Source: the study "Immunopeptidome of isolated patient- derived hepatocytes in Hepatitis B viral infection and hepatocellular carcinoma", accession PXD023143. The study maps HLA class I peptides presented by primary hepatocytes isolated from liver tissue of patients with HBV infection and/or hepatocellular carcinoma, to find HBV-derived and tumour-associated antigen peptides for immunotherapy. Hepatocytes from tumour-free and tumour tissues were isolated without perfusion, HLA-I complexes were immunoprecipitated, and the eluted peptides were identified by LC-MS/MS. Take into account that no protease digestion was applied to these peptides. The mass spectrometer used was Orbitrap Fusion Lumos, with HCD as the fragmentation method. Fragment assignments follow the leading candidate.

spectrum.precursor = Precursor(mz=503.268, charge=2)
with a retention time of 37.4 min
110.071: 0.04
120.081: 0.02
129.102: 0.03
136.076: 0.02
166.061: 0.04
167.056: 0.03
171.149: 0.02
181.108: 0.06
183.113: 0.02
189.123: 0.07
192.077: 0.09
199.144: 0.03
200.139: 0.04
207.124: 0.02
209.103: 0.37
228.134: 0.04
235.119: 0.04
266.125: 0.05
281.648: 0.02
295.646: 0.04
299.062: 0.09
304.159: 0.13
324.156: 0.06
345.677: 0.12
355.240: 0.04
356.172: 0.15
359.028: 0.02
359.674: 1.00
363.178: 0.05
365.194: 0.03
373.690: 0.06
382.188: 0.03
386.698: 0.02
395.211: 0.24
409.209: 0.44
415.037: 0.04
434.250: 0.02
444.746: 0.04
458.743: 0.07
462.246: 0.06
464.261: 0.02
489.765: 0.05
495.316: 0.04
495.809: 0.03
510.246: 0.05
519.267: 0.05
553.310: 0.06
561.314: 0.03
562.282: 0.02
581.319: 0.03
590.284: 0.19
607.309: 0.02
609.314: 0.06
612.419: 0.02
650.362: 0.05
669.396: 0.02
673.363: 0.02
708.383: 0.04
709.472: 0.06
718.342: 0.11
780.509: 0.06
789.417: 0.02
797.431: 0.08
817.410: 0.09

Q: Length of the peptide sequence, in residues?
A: The peptide has 9 residues.

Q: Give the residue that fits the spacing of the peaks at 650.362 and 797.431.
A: They sit 147.069 apart, and that matches phenylalanine (F) (residue mass 147.068).

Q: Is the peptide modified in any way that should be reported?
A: No, nothing to report.

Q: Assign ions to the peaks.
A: {"y2 +VA": 189.12, "y5 +HQV": 553.31, "y6 +P": 650.36, "y7 +F": 797.43, "b2 +AH": 209.10, "b3 +F": 356.17, "b5 +PH": 590.28, "b5++": 295.65, "b6 +Q": 718.34, "b6++": 359.67, "b7 +V": 817.41, "b7++": 409.21, "b8++ +V": 458.74, "a2": 181.11, "a7": 789.42, "int(VV-CO)": 171.15, "int(VV)": 199.14, "int(QV-CO)": 200.14, "int(PH-CO)": 207.12, "int(QV)": 228.13, "int(PH)": 235.12, "int(HQ)": 266.13, "int(PHQ)": 363.18, "int(HQV)": 365.19, "int(HFP)": 382.19, "int(PHQV)": 462.25, "int(HQVV)": 464.26, "int(FPHQ)": 510.25, "int(PHQVV)": 561.31, "Imm-H": 110.07, "Imm-F": 120.08}

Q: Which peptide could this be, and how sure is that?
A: AHFPHQVVA 99%

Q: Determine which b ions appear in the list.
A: b2, b3, b5, b6, b7 and b8.

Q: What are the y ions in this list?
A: y2, y5, y6 and y7.

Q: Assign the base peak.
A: m/z 359.674 corresponds to b6++, i.e. the first 6 residues (AHFPHQ), charge 2+.

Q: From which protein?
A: Glucose-6-phosphatase catalytic subunit 1 (G6PC1, P35575), residues 175 to 183.